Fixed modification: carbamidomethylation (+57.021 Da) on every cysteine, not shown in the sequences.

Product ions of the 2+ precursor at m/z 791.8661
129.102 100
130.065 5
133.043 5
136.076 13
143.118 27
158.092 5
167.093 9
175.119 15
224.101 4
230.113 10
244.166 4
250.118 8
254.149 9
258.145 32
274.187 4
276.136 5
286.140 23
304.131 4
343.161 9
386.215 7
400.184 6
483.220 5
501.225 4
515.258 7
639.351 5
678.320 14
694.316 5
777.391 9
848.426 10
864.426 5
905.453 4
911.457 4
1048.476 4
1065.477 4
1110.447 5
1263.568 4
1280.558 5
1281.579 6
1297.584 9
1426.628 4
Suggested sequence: no peptide assigned

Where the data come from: The sample was sourced from Homo sapiens. Sample conditions: material: lens fiber cells; extract: urea-insoluble fraction; lens region: outer nucleus. The peptides come from proteins digested with trypsin. Note that the data were acquired on Q Exactive with HCD fragmentation.